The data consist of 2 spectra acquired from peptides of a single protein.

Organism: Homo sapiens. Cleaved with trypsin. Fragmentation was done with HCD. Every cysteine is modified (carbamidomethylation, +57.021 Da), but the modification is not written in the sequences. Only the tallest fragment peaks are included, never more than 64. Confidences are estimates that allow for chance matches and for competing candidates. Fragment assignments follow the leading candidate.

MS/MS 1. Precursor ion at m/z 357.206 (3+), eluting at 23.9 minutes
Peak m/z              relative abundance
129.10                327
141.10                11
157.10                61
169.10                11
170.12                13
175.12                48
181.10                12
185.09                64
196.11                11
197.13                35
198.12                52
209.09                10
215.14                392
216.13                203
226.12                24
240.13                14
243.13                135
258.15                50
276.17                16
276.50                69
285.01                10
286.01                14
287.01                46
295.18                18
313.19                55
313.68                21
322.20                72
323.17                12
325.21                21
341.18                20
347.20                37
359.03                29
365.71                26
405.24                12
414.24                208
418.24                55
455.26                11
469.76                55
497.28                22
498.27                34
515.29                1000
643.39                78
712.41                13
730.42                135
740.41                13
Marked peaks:
mz,ion
175.12,y_1
276.17,y_2
347.20,y_3
418.24,y_4
515.29,y_5
258.15,y_5(2+)
643.39,y_6
322.20,y_6(2+)
730.42,y_7
365.71,y_7(2+)
414.24,y_8(2+)
276.50,y_8(3+)
243.13,b_2
497.28,y_5-H2O
498.27,y_5-NH3
313.68,y_6-NH3(2+)
712.41,y_7-H2O
405.24,y_8-H2O(2+)
469.76,y_9-H2O(2+)
215.14,a_2
141.10,internal PA-CO
157.10,internal PS-CO
169.10,internal PA
185.09,internal PS
198.12,internal SK-H2O
216.13,internal SK
240.13,internal PAA
295.18,internal PSK-H2O
313.19,internal PSK
341.18,internal PAAT
Plausible peptides:
- IEPSKPAATR | 0.99

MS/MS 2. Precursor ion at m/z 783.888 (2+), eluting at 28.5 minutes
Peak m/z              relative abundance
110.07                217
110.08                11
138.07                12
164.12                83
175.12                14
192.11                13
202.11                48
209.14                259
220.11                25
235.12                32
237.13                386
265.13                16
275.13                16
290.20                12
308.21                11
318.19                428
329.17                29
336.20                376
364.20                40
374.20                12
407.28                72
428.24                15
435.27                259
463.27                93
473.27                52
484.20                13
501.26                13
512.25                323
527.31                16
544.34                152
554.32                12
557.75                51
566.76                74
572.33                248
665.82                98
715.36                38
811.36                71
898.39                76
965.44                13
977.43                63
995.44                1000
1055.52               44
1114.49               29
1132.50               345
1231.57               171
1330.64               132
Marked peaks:
mz,ion
175.12,y_1
512.25,y_4
811.36,y_7
898.39,y_8
995.44,y_9
1132.50,y_10
566.76,y_10(2+)
1231.57,y_11
1330.64,y_12
665.82,y_12(2+)
715.36,y_13(2+)
237.13,b_2
336.20,b_3
435.27,b_4
572.33,b_5
977.43,y_9-H2O
1114.49,y_10-H2O
557.75,y_10-H2O(2+)
318.19,b_3-H2O
554.32,b_5-H2O
209.14,a_2
308.21,a_3
407.28,a_4
544.34,a_5
235.12,internal HP
484.20,internal PSPSD
110.07,immonium H
Plausible peptides:
- HVVVHPSPSDYSSR | 0.99

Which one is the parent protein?
Ataxin-1 (ATXN1, P54253).

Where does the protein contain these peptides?
HVVVHPSPSDYSSR (360-373), IEPSKPAATR (761-770).

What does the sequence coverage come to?
24 of 815 residues, which is 3%.